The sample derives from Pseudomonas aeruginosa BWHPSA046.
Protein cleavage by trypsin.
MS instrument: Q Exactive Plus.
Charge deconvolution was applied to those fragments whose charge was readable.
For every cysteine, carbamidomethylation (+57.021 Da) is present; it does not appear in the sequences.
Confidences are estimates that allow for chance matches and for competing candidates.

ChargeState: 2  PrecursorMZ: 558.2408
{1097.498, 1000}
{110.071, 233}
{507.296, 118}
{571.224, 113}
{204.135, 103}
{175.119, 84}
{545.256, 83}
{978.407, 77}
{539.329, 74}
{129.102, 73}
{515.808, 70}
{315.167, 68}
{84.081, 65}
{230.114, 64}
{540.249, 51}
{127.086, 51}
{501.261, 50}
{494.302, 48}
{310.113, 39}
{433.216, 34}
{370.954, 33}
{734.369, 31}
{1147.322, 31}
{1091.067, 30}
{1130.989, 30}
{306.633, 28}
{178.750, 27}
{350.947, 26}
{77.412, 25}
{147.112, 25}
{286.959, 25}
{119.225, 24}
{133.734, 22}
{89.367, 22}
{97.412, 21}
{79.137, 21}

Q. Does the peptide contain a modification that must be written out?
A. No modifications to list.

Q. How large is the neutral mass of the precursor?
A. M = (m/z − 1.00728) × 2 = 1114.467 Da.

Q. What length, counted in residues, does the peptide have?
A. 10 amino acid residues.

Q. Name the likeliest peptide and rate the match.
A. {"HGDFNPDEGK": "99%"}

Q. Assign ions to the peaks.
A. 147.11 = y1; 204.14 = y2; 545.26 = y5; 978.41 = y9; 310.11 = b3; 571.22 = b5; 129.10 = y1-18; 315.17 = y3-18; 84.08 = immonium K-17; 110.07 = immonium H

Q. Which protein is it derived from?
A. ATP-dependent zinc protease (ALP65_02275, A0A069PZY0), residues 100 to 109 (not unique: other genes encoding it, 3).